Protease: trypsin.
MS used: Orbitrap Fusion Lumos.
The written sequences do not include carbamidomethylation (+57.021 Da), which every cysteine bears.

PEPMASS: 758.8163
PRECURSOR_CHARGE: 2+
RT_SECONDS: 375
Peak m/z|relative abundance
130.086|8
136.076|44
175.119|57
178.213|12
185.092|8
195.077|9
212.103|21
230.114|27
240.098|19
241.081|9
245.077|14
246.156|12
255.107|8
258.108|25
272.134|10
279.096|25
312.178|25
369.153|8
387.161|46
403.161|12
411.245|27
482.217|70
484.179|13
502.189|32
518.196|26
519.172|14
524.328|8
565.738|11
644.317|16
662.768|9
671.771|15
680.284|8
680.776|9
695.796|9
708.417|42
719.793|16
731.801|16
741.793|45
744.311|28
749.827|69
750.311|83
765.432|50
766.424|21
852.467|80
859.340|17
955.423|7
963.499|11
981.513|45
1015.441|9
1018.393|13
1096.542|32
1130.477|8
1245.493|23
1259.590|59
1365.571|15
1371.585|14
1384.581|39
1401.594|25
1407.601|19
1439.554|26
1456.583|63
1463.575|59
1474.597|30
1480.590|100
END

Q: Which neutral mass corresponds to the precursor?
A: From (m/z − 1.00728) × 2 we get 1515.618 Da.

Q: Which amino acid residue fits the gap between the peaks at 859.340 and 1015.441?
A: For a gap of 156.101, the match is arginine (R), with residue mass 156.101.

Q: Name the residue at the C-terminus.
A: Arginine, written R.

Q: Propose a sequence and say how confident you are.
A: DRDDRDFDFCR [secure]

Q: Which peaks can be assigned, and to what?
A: precursor-NH3^2 750.311; y3 482.217; y1 175.119; b3 387.161; y10-NH3 1384.581; b4 502.189; y5 744.311; y10 1401.594; y9 1245.493; y6 859.340; b4-H2O 484.179; b8-NH3 1018.393; y8^2 565.738; b2 272.134; y7 1015.441; b2-NH3 255.107; b3-H2O 369.153; y8 1130.477

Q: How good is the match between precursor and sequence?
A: We calculate m/z 758.8153, so the error is +1.3 ppm.

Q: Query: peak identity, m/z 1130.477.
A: That peak, m/z 1130.477, is y8: the last 8 residues (DRDFDFCR), charge 1+.

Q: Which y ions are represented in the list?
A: y1, y3, y5, y6, y7, y8, y9 and y10.

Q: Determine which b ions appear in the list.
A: b2, b3 and b4.